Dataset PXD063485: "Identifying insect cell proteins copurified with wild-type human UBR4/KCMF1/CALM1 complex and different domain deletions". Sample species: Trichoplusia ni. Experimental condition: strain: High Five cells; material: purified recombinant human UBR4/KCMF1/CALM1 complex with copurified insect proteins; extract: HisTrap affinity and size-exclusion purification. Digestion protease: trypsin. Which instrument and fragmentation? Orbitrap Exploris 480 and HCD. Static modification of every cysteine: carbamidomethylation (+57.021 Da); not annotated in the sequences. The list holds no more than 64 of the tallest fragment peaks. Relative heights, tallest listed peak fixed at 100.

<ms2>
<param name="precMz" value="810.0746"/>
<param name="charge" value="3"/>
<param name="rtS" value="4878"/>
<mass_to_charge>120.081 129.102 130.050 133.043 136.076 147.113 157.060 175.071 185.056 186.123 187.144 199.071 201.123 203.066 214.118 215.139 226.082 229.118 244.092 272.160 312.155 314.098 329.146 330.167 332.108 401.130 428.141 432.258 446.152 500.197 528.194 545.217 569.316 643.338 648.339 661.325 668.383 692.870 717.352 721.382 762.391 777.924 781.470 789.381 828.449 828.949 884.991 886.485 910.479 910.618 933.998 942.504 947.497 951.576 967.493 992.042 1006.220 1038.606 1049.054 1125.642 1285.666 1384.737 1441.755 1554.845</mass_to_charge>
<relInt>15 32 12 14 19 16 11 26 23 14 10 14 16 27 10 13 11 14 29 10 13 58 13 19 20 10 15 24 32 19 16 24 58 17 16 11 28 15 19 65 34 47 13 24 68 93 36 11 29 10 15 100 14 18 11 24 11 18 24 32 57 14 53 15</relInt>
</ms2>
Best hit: DSENVDITLGVCSSGLLVHREK (0.99)
Modified residues: only the fixed ones
Formula: C101H170N30O37S
Calculated monoisotopic mass: 2427.2064 Da
Bonds covered: 18 of 21
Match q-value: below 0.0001
Residues whose order the peaks leave open: D1-S2, G15-L16, R20-E21
Assigned peaks: 147.11 -> y(1); 432.26 -> y(3); 569.32 -> y(4); 668.38 -> y(5); 781.47 -> y(6); 951.58 -> y(8); 1038.61 -> y(9); 1125.64 -> y(10); 1285.67 -> y(11); 643.34 -> y(11)²⁺; 1384.74 -> y(12); 692.87 -> y(12)²⁺; 1441.76 -> y(13); 721.38 -> y(13)²⁺; 1554.85 -> y(14); 777.92 -> y(14)²⁺; 828.45 -> y(15)²⁺; 884.99 -> y(16)²⁺; 942.50 -> y(17)²⁺; 992.04 -> y(18)²⁺; 1049.05 -> y(19)²⁺; 203.07 -> b(2); 332.11 -> b(3); 446.15 -> b(4); 545.22 -> b(5); 129.10 -> y(1)-H2O; 934.00 -> y(17)-NH3²⁺; 185.06 -> b(2)-H2O; 314.10 -> b(3)-H2O; 428.14 -> b(4)-H2O; 528.19 -> b(5)-NH3; 175.07 -> a(2); 186.12 -> internal NV-CO; 187.14 -> internal IT-CO; 201.12 -> internal DI-CO; 214.12 -> internal NV; 215.14 -> internal IT; 226.08 -> internal EN-H2O; 229.12 -> internal DI; 244.09 -> internal EN; 272.16 -> internal TLG; 312.16 -> internal DIT-H2O; 329.15 -> internal NVD; 330.17 -> internal DIT; 133.04 -> immonium C(cam); 828.95 -> y(15)²⁺ isotope